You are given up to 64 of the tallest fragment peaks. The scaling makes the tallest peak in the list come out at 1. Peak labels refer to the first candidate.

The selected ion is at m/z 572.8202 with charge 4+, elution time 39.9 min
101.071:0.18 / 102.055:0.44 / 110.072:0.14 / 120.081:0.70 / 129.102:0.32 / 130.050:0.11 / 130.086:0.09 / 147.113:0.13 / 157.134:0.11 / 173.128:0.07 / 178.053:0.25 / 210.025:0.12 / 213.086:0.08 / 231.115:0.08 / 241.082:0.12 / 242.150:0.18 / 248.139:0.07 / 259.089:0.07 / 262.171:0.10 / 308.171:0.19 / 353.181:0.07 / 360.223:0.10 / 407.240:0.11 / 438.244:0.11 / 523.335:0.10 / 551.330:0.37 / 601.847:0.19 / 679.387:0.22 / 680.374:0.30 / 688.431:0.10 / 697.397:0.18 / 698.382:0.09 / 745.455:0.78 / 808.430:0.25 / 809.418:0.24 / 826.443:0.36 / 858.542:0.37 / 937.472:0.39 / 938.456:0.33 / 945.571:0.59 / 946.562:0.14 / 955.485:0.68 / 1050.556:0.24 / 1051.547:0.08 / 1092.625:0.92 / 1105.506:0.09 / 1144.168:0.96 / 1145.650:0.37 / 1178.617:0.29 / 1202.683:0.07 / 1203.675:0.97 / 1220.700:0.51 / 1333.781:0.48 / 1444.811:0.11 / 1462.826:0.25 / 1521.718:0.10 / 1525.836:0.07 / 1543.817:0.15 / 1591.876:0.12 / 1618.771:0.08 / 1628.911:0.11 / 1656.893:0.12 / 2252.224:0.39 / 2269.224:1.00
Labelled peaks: 147.113 y1 +K; 360.223 y3 +NV; 688.431 y6 +SKI; 745.455 y7 +G; 858.542 y8 +L; 945.571 y9 +S; 1092.625 y10 +F; 1220.700 y11 +Q; 1333.781 y12 +L; 1462.826 y13 +E; 1591.876 y14 +E; 242.150 b2 +QI; 697.397 b6; 826.443 b7 +E; 955.485 b8 +E; 1543.817 b13; 129.102 y1-H2O; 130.086 y1-NH3; 1202.683 y11-H2O; 1203.675 y11-NH3; 601.847 y11-H2O^2; 1444.811 y13-H2O; 438.244 b4-NH3; 551.330 b5-NH3; 679.387 b6-H2O; 680.374 b6-NH3; 808.430 b7-H2O; 809.418 b7-NH3; 937.472 b8-H2O; 938.456 b8-NH3; 1050.556 b9-H2O; 1051.547 b9-NH3; 1178.617 b10-H2O; 101.071 a1; 102.055 Imm-E; 120.081 Imm-F
Potential peptides: {"QIRGLEEELQFSLGSKINVK": 0.99}
Chemical formula: C101H170N28O32
Monoisotopic mass: 2287.2536 Da
Precursor mass error: -0.8 ppm
Explained intensity: 69%
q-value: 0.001
Measured neutral mass: 2287.252 Da
Residues whose order the peaks leave open: Q1-I2, R3-E6, S15-I17, N18-V19

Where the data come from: The sample was obtained from Homo sapiens. No protease digestion was performed before the peptides were measured. The measurements were made on Q Exactive.